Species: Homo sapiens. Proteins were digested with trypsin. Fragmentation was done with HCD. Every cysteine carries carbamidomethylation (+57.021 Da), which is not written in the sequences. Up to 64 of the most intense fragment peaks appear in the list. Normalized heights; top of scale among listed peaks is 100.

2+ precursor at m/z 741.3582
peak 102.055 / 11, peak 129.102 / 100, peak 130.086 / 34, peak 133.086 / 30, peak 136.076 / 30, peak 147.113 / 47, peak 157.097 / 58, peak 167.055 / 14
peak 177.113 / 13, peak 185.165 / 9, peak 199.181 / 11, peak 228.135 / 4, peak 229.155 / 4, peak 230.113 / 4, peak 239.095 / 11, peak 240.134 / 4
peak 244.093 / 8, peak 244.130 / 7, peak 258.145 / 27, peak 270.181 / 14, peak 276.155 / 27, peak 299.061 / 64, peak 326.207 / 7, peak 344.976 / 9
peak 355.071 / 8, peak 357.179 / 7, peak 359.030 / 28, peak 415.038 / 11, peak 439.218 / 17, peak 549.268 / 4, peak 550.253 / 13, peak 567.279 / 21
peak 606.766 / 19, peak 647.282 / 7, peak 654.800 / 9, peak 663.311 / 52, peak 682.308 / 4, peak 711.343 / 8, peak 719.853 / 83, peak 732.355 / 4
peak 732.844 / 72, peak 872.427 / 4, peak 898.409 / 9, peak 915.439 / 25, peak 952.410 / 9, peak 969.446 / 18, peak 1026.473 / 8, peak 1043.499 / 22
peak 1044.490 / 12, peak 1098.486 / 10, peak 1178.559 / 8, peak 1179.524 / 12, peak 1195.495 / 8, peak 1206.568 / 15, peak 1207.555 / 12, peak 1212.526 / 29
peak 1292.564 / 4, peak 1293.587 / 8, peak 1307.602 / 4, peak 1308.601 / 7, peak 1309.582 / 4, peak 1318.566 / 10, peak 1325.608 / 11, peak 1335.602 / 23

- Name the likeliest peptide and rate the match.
  (+43.01)-ILNEMRDQYEK
ID confidence: 99%
Other contenders: none

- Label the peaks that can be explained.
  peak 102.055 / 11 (immonium E), peak 129.102 / 100 (a1), peak 130.086 / 34 (y1-NH3), peak 133.086 / 30 (?), peak 136.076 / 30 (immonium Y), peak 147.113 / 47 (y1), peak 157.097 / 58 (b1), peak 167.055 / 14 (?)
peak 177.113 / 13 (?), peak 185.165 / 9 (?), peak 199.181 / 11 (?), peak 228.135 / 4 (internal LN), peak 229.155 / 4 (?), peak 230.113 / 4 (?), peak 239.095 / 11 (?), peak 240.134 / 4 (?)
peak 244.093 / 8 (internal NE), peak 244.130 / 7 (?), peak 258.145 / 27 (y2-H2O), peak 270.181 / 14 (b2), peak 276.155 / 27 (y2), peak 299.061 / 64 (?), peak 326.207 / 7 (?), peak 344.976 / 9 (?)
peak 355.071 / 8 (?), peak 357.179 / 7 (internal LNE), peak 359.030 / 28 (?), peak 415.038 / 11 (?), peak 439.218 / 17 (y3), peak 549.268 / 4 (y4-H2O), peak 550.253 / 13 (y4-NH3), peak 567.279 / 21 (y4)
peak 606.766 / 19 (y9^2), peak 647.282 / 7 (?), peak 654.800 / 9 (y10-NH3^2), peak 663.311 / 52 (y10^2), peak 682.308 / 4 (y5), peak 711.343 / 8 (?), peak 719.853 / 83 (?), peak 732.355 / 4 (prec-H2O^2)
peak 732.844 / 72 (prec-NH3^2), peak 872.427 / 4 (?), peak 898.409 / 9 (b7-NH3), peak 915.439 / 25 (b7), peak 952.410 / 9 (y7-NH3), peak 969.446 / 18 (y7), peak 1026.473 / 8 (b8-NH3), peak 1043.499 / 22 (b8)
peak 1044.490 / 12 (?), peak 1098.486 / 10 (y8), peak 1178.559 / 8 (a9), peak 1179.524 / 12 (?), peak 1195.495 / 8 (y9-NH3), peak 1206.568 / 15 (b9), peak 1207.555 / 12 (?), peak 1212.526 / 29 (y9)
peak 1292.564 / 4 (?), peak 1293.587 / 8 (?), peak 1307.602 / 4 (y10-H2O), peak 1308.601 / 7 (y10-NH3), peak 1309.582 / 4 (?), peak 1318.566 / 10 (b10-NH3), peak 1325.608 / 11 (y10), peak 1335.602 / 23 (b10)

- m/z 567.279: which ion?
  Identity of m/z 567.279: y4 - the last 4 residues (QYEK), charge 1+.

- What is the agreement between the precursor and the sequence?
  m/z (calc) = 741.3563; error = +2.6 ppm.

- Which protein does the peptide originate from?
  Keratin, type I cytoskeletal 14 (KRT14, P02533), residues 283 to 293 (other genes whose proteins hold it: 1).

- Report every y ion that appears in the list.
  y1, y2, y3, y4, y5, y7, y8, y9 and y10.